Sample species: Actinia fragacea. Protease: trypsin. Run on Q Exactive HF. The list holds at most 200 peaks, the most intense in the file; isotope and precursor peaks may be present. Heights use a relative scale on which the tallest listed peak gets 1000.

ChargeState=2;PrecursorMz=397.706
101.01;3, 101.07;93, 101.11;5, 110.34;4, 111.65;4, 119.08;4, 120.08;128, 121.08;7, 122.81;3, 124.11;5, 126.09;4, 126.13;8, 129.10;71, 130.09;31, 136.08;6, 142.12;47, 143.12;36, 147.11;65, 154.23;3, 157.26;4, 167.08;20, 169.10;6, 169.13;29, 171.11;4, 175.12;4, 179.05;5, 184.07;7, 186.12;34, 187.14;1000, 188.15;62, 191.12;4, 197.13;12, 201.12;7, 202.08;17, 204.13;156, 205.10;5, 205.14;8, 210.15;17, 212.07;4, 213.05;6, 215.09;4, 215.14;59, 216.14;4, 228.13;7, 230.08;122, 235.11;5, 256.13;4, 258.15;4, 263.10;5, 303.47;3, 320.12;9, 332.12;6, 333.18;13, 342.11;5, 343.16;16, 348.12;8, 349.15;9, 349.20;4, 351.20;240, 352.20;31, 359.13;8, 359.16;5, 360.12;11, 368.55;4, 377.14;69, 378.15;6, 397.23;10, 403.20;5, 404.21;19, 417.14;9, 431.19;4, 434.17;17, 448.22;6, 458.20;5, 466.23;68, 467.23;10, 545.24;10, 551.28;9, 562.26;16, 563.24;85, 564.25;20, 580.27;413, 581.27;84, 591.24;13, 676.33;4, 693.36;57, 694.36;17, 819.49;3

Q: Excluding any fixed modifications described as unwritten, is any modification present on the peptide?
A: No, nothing to report.

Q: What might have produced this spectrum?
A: TINDFGK
Estimated confidence: 0.99

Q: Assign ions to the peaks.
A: 147.11 (y1); 204.13 (y2); 351.20 (y3); 466.23 (y4); 580.27 (y5); 693.36 (y6); 215.14 (b2); 129.10 (y1-H2O); 130.09 (y1-NH3); 186.12 (y2-H2O); 448.22 (y4-H2O); 562.26 (y5-H2O); 563.24 (y5-NH3); 676.33 (y6-NH3); 197.13 (b2-H2O); 187.14 (a2); 202.08 (int(ND-CO)); 205.10 (int(FG)); 228.13 (int(IN)); 230.08 (int(ND)); 235.11 (int(DF-CO)); 263.10 (int(DF)); 320.12 (int(DFG)); 343.16 (int(IND)); 377.14 (int(NDF)); 434.17 (int(NDFG)); 101.11 (imm K); 120.08 (imm F); 121.08 (imm F M+1); 188.15 (a2 M+1); 205.14 (y2 M+1); 216.14 (b2 M+1); 352.20 (y3 M+1); 378.15 (int(NDF) M+1); 467.23 (y4 M+1); 564.25 (y5-NH3 M+1); 581.27 (y5 M+1); 694.36 (y6 M+1)